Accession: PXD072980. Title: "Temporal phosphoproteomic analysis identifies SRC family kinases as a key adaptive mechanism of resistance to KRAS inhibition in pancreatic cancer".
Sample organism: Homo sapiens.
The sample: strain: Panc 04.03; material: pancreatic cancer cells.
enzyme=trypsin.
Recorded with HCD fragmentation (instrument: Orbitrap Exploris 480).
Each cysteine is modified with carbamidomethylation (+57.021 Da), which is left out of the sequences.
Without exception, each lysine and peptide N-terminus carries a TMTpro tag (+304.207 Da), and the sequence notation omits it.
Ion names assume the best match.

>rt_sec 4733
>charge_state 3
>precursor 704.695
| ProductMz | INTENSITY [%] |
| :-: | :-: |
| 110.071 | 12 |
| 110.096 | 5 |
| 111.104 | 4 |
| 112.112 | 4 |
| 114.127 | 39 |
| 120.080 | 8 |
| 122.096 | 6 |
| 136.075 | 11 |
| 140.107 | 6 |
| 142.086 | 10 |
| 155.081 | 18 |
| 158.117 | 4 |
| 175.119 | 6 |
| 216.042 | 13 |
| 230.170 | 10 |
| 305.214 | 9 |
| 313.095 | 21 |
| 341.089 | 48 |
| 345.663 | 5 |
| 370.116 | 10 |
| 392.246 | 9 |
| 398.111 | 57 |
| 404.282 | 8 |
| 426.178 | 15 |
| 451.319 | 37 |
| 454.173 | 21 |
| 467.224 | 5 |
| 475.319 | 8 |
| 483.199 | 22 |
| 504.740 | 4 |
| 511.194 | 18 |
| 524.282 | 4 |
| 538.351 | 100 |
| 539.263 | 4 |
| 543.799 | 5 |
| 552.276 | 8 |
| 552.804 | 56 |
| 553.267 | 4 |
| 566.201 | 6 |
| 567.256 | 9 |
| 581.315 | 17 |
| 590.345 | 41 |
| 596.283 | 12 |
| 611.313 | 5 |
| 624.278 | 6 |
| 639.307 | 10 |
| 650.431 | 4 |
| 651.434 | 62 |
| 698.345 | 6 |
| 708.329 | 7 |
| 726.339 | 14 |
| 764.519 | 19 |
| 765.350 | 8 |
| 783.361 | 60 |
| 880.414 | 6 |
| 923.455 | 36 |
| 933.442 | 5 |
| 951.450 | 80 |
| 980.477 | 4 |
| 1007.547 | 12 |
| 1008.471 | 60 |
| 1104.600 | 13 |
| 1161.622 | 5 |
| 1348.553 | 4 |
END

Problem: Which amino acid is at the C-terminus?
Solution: It is lysine (K).

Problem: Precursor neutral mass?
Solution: First m/z − 1.00728, then × 3: 2111.063 Da.

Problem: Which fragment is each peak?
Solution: 136.075 (Imm-Y), 155.081 (int GP), 216.042 (Imm-Y(ph)), 305.214 (cleaved tag), 313.095 (int PY[Phospho]-CO), 341.089 (int PY[Phospho]), 392.246 (b1), 398.111 (int GPY[Phospho]), 451.319 (y1), 454.173 (int PY[Phospho]L), 511.194 (int GPY[Phospho]L), 524.282 (a2), 538.351 (y2), 543.799 (y6-H2O 2+), 552.276 (b2), 552.804 (y6 2+), 566.201 (int PAGPY[Phospho]), 567.256 (int PY[Phospho]LL), 581.315 (y7 2+), 611.313 (a3), 639.307 (b3), 651.434 (y3), 698.345 (a4), 708.329 (b4-H2O), 726.339 (b4), 764.519 (y4), 765.350 (b5-H2O), 783.361 (b5), 880.414 (b6), 923.455 (a7), 933.442 (b7-H2O), 951.450 (b7), 980.477 (a8), 1007.547 (y5), 1008.471 (b8), 1104.600 (y6), 1161.622 (y7), 1348.553 (b10)

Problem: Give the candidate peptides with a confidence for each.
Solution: SCSSGPAGPY[Phospho]LLSK
P(correct): 99%